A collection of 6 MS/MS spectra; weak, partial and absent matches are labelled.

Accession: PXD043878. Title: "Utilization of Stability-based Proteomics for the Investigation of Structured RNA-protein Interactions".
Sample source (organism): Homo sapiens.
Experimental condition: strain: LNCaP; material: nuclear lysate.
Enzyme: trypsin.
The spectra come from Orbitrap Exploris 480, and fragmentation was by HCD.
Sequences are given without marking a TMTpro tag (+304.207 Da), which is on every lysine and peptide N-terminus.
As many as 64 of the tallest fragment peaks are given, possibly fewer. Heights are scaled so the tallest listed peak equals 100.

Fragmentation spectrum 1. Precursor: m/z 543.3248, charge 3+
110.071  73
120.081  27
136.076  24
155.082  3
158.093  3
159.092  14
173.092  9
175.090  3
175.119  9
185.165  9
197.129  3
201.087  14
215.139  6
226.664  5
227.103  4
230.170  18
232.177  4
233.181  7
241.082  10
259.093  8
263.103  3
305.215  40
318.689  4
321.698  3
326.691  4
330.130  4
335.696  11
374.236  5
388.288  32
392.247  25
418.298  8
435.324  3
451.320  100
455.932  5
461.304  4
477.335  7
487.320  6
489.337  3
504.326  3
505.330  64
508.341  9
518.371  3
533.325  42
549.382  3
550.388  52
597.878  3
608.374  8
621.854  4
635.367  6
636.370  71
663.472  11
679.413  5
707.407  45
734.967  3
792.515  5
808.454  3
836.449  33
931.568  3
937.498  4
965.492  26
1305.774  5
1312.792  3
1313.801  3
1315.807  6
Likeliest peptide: SIMAEELVK
ID confidence: 99%
Next best: nothing close
Annotation:
110.071  73 "?"
120.081  27 "?"
136.076  24 "?"
155.082  3 "?"
158.093  3 "?"
159.092  14 "?"
173.092  9 "int. AE-CO"
175.090  3 "?"
175.119  9 "?"
185.165  9 "?"
197.129  3 "?"
201.087  14 "int. AE"
215.139  6 "?"
226.664  5 "?"
227.103  4 "?"
230.170  18 "?"
232.177  4 "?"
233.181  7 "?"
241.082  10 "int. EE-H2O"
259.093  8 "int. EE"
263.103  3 "?"
305.215  40 "whole tag"
318.689  4 "?"
321.698  3 "?"
326.691  4 "?"
330.130  4 "int. AEE"
335.696  11 "?"
374.236  5 "?"
388.288  32 "?"
392.247  25 "b1+"
418.298  8 "?"
435.324  3 "?"
451.320  100 "y1+"
455.932  5 "?"
461.304  4 "?"
477.335  7 "a2+"
487.320  6 "b2-H2O+"
489.337  3 "?"
504.326  3 "?"
505.330  64 "b2+"
508.341  9 "?"
518.371  3 "?"
533.325  42 "?"
549.382  3 "?"
550.388  52 "y2+"
597.878  3 "?"
608.374  8 "a3+"
621.854  4 "?"
635.367  6 "?"
636.370  71 "b3+"
663.472  11 "y3+"
679.413  5 "a4+"
707.407  45 "b4+"
734.967  3 "?"
792.515  5 "y4+"
808.454  3 "a5+"
836.449  33 "b5+"
931.568  3 "?"
937.498  4 "a6+"
965.492  26 "b6+"
1305.774  5 "?"
1312.792  3 "?"
1313.801  3 "?"
1315.807  6 "?"

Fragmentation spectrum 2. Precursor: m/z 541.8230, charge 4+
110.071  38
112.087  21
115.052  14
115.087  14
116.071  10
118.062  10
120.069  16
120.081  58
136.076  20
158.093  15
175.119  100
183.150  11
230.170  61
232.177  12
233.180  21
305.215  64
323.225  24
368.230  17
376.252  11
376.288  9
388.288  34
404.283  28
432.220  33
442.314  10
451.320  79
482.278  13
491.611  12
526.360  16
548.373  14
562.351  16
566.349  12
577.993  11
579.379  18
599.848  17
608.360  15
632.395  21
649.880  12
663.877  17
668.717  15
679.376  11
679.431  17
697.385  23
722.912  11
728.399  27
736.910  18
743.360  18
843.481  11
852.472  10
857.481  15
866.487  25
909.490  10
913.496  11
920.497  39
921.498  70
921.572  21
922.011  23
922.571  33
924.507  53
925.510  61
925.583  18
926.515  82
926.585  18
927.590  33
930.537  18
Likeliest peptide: RLEELRNQELQK
ID confidence: 90%
Next best: nothing close
Annotation:
110.071  38 "?"
112.087  21 "imm(R-NH3)"
115.052  14 "?"
115.087  14 "?"
116.071  10 "?"
118.062  10 "?"
120.069  16 "?"
120.081  58 "?"
136.076  20 "?"
158.093  15 "?"
175.119  100 "?"
183.150  11 "?"
230.170  61 "?"
232.177  12 "?"
233.180  21 "?"
305.215  64 "whole tag"
323.225  24 "?"
368.230  17 "?"
376.252  11 "?"
376.288  9 "?"
388.288  34 "?"
404.283  28 "?"
432.220  33 "?"
442.314  10 "?"
451.320  79 "y1+"
482.278  13 "?"
491.611  12 "b9+++"
526.360  16 "?"
548.373  14 "?"
562.351  16 "y2-NH3+"
566.349  12 "?"
577.993  11 "?"
579.379  18 "y2+"
599.848  17 "b7-NH3++"
608.360  15 "b7++"
632.395  21 "?"
649.880  12 "?"
663.877  17 "b8-NH3++"
668.717  15 "?"
679.376  11 "?"
679.431  17 "?"
697.385  23 "?"
722.912  11 "y9-NH3++"
728.399  27 "b9-NH3++"
736.910  18 "b9++"
743.360  18 "?"
843.481  11 "y11-H2O++"
852.472  10 "?"
857.481  15 "b11++"
866.487  25 "?"
909.490  10 "?"
913.496  11 "?"
920.497  39 "?"
921.498  70 "?"
921.572  21 "?"
922.011  23 "?"
922.571  33 "?"
924.507  53 "?"
925.510  61 "?"
925.583  18 "?"
926.515  82 "?"
926.585  18 "?"
927.590  33 "?"
930.537  18 "?"

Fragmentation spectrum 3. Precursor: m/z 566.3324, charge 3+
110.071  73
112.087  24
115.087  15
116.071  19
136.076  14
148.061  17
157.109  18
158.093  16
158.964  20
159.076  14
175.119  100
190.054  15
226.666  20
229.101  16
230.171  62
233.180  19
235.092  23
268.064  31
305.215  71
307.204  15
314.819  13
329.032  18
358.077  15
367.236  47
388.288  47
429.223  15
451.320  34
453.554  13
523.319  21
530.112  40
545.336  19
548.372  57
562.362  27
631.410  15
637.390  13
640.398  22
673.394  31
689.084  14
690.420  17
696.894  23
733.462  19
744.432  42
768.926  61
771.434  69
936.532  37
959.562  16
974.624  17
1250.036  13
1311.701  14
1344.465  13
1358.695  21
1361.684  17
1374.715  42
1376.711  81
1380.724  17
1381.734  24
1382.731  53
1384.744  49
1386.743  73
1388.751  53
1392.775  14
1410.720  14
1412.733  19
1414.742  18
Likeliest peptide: RTQAPTKASE
ID confidence: 90%
Next best: nothing close
Annotation:
110.071  73 "?"
112.087  24 "imm(R-NH3)"
115.087  15 "?"
116.071  19 "?"
136.076  14 "?"
148.061  17 "y1+"
157.109  18 "?"
158.093  16 "?"
158.964  20 "?"
159.076  14 "?"
175.119  100 "?"
190.054  15 "?"
226.666  20 "?"
229.101  16 "?"
230.171  62 "?"
233.180  19 "?"
235.092  23 "y2+"
268.064  31 "?"
305.215  71 "whole tag"
307.204  15 "?"
314.819  13 "?"
329.032  18 "?"
358.077  15 "?"
367.236  47 "?"
388.288  47 "?"
429.223  15 "?"
451.320  34 "?"
453.554  13 "?"
523.319  21 "?"
530.112  40 "?"
545.336  19 "b2-NH3+"
548.372  57 "?"
562.362  27 "b2+"
631.410  15 "?"
637.390  13 "?"
640.398  22 "?"
673.394  31 "b3-NH3+"
689.084  14 "?"
690.420  17 "b3+"
696.894  23 "?"
733.462  19 "?"
744.432  42 "b4-NH3+"
768.926  61 "?"
771.434  69 "?"
936.532  37 "y6+"
959.562  16 "b6+"
974.624  17 "?"
1250.036  13 "?"
1311.701  14 "?"
1344.465  13 "?"
1358.695  21 "?"
1361.684  17 "?"
1374.715  42 "?"
1376.711  81 "?"
1380.724  17 "?"
1381.734  24 "?"
1382.731  53 "?"
1384.744  49 "?"
1386.743  73 "?"
1388.751  53 "?"
1392.775  14 "?"
1410.720  14 "?"
1412.733  19 "?"
1414.742  18 "?"

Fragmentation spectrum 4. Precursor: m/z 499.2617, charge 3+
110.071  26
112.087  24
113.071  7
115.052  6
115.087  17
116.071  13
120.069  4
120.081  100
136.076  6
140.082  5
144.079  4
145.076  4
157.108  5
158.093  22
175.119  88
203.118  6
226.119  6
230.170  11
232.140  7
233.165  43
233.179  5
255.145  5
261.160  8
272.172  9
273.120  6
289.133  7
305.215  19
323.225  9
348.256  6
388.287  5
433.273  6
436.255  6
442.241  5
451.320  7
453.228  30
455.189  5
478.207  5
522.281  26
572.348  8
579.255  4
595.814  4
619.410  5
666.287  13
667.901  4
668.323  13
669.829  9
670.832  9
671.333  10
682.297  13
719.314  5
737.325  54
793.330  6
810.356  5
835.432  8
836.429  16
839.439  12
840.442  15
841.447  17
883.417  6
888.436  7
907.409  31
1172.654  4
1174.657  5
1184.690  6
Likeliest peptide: QRPQGGDFMR
ID confidence: 99%
Next best: nothing close
Annotation:
110.071  26 "?"
112.087  24 "imm(R-NH3)"
113.071  7 "?"
115.052  6 "?"
115.087  17 "?"
116.071  13 "?"
120.069  4 "?"
120.081  100 "imm(F)"
136.076  6 "?"
140.082  5 "?"
144.079  4 "?"
145.076  4 "?"
157.108  5 "y1-H2O+"
158.093  22 "y1-NH3+"
175.119  88 "y1+"
203.118  6 "?"
226.119  6 "int. PQ"
230.170  11 "?"
232.140  7 "?"
233.165  43 "?"
233.179  5 "?"
255.145  5 "?"
261.160  8 "?"
272.172  9 "?"
273.120  6 "?"
289.133  7 "y2-NH3+"
305.215  19 "whole tag"
323.225  9 "?"
348.256  6 "?"
388.287  5 "?"
433.273  6 "b1+"
436.255  6 "b5++"
442.241  5 "?"
451.320  7 "?"
453.228  30 "y3+"
455.189  5 "int. PQGGD"
478.207  5 "?"
522.281  26 "b7++"
572.348  8 "b2-NH3+"
579.255  4 "?"
595.814  4 "b8++"
619.410  5 "?"
666.287  13 "?"
667.901  4 "?"
668.323  13 "?"
669.829  9 "?"
670.832  9 "?"
671.333  10 "?"
682.297  13 "y6+"
719.314  5 "?"
737.325  54 "?"
793.330  6 "y7-NH3+"
810.356  5 "y7+"
835.432  8 "?"
836.429  16 "?"
839.439  12 "?"
840.442  15 "?"
841.447  17 "?"
883.417  6 "?"
888.436  7 "?"
907.409  31 "y8+"
1172.654  4 "?"
1174.657  5 "?"
1184.690  6 "?"

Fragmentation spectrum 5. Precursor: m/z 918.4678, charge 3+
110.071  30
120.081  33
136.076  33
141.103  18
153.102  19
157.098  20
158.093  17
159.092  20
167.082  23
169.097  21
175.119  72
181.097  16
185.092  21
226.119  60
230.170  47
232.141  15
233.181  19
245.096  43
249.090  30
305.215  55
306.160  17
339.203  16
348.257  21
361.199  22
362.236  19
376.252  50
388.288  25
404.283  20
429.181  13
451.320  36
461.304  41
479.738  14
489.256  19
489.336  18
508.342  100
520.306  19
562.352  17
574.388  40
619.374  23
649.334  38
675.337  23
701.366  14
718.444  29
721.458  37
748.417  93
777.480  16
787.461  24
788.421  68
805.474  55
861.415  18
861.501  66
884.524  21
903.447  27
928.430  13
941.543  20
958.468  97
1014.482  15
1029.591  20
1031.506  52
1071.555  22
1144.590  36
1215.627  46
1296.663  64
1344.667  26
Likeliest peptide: AGSVELPAPSPM(+15.99)PQLPPDTLEMR
ID confidence: 90%
Next best: nothing close
Annotation:
110.071  30 "?"
120.081  33 "?"
136.076  33 "?"
141.103  18 "?"
153.102  19 "?"
157.098  20 "?"
158.093  17 "y1-NH3+"
159.092  20 "?"
167.082  23 "?"
169.097  21 "?"
175.119  72 "y1+"
181.097  16 "?"
185.092  21 "?"
226.119  60 "?"
230.170  47 "?"
232.141  15 "?"
233.181  19 "?"
245.096  43 "?"
249.090  30 "?"
305.215  55 "whole tag"
306.160  17 "y2+"
339.203  16 "int. PQL"
348.257  21 "a1+"
361.199  22 "?"
362.236  19 "?"
376.252  50 "b1+"
388.288  25 "?"
404.283  20 "?"
429.181  13 "int. PSPM(+15.99)"
451.320  36 "?"
461.304  41 "?"
479.738  14 "y8++"
489.256  19 "?"
489.336  18 "?"
508.342  100 "?"
520.306  19 "b3+"
562.352  17 "?"
574.388  40 "?"
619.374  23 "b4+"
649.334  38 "y5+"
675.337  23 "?"
701.366  14 "?"
718.444  29 "?"
721.458  37 "?"
748.417  93 "b5+"
777.480  16 "?"
787.461  24 "?"
788.421  68 "?"
805.474  55 "?"
861.415  18 "y7+"
861.501  66 "b6+"
884.524  21 "?"
903.447  27 "?"
928.430  13 "?"
941.543  20 "?"
958.468  97 "y8+"
1014.482  15 "?"
1029.591  20 "b8+"
1031.506  52 "?"
1071.555  22 "y9+"
1144.590  36 "?"
1215.627  46 "?"
1296.663  64 "y11+"
1344.667  26 "?"

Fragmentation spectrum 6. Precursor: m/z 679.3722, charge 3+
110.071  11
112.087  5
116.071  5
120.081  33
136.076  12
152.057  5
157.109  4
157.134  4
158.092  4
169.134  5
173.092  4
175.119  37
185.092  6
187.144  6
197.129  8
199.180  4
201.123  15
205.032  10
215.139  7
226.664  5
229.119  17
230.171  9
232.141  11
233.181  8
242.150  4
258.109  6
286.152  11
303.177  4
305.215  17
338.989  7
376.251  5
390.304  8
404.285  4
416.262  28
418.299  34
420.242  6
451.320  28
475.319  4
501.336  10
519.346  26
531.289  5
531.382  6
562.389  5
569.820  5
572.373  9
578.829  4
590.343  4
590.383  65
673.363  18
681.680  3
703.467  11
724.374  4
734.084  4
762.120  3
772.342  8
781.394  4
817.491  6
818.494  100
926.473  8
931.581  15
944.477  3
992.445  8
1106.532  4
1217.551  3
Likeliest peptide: LGPGLEVWATPGHGGQR
ID confidence: 60%
Next best: none of these (prob. 40%)
Annotation:
110.071  11 "imm(H)"
112.087  5 "imm(R-NH3)"
116.071  5 "?"
120.081  33 "?"
136.076  12 "?"
152.057  5 "?"
157.109  4 "y1-H2O+"
157.134  4 "?"
158.092  4 "y1-NH3+"
169.134  5 "?"
173.092  4 "?"
175.119  37 "y1+"
185.092  6 "?"
187.144  6 "?"
197.129  8 "?"
199.180  4 "?"
201.123  15 "?"
205.032  10 "?"
215.139  7 "?"
226.664  5 "?"
229.119  17 "?"
230.171  9 "?"
232.141  11 "?"
233.181  8 "?"
242.150  4 "?"
258.109  6 "?"
286.152  11 "y2-NH3+"
303.177  4 "y2+"
305.215  17 "whole tag"
338.989  7 "?"
376.251  5 "?"
390.304  8 "a1+"
404.285  4 "?"
416.262  28 "?"
418.299  34 "b1+"
420.242  6 "?"
451.320  28 "?"
475.319  4 "b2+"
501.336  10 "?"
519.346  26 "?"
531.289  5 "?"
531.382  6 "?"
562.389  5 "?"
569.820  5 "?"
572.373  9 "b3+"
578.829  4 "?"
590.343  4 "?"
590.383  65 "?"
673.363  18 "prec-H2O+++"
681.680  3 "?"
703.467  11 "?"
724.374  4 "?"
734.084  4 "?"
762.120  3 "?"
772.342  8 "?"
781.394  4 "y15++"
817.491  6 "?"
818.494  100 "?"
926.473  8 "?"
931.581  15 "?"
944.477  3 "?"
992.445  8 "?"
1106.532  4 "?"
1217.551  3 "?"